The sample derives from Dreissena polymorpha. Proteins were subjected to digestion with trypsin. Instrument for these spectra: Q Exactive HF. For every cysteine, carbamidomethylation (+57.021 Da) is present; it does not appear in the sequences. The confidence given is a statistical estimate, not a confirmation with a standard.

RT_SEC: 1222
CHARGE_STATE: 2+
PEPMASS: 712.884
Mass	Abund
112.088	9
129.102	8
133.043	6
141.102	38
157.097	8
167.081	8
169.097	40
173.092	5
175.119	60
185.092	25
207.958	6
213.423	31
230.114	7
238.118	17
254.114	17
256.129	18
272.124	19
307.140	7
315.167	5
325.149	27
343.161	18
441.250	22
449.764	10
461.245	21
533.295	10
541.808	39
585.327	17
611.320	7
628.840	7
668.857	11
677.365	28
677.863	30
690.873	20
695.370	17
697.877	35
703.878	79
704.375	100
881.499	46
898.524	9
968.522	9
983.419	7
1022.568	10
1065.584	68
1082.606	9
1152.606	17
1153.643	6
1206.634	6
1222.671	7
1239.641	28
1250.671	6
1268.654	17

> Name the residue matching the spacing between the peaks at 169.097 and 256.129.
A difference of 87.032 is observed; it matches serine (S), residue mass 87.032.

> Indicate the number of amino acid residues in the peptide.
Peptide length = 14 residues.

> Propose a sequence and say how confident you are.
APSSPSPALRGQTR
Conf.: almost certain, 99%

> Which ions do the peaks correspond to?
112.088 is imm. R-NH3; 141.102 is a2; 157.097 is internal PS-CO; 167.081 is internal PS-H2O; 169.097 is b2; 175.119 is y1; 185.092 is internal PS; 230.114 is internal QT; 238.118 is b3-H2O; 254.114 is internal PSS-H2O; 256.129 is b3; 272.124 is internal PSS; 315.167 is a4; 325.149 is b4-H2O; 343.161 is b4; 441.250 is y8-NH3++; 449.764 is y8++; 461.245 is y4; 533.295 is y10-NH3++; 541.808 is y10++; 585.327 is y11++; 628.840 is y12++; 668.857 is y13-NH3++; 677.365 is y13++; 677.863 is y13++ iso1; 703.878 is precursor-H2O++; 704.375 is precursor-NH3++; 881.499 is y8-NH3; 898.524 is y8; 968.522 is y9-NH3; 1065.584 is y10-NH3; 1082.606 is y10; 1152.606 is y11-NH3; 1239.641 is y12-NH3

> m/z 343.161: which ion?
The ion observed at m/z 343.161 is b4. It represents the first 4 residues (APSS), charge 1+.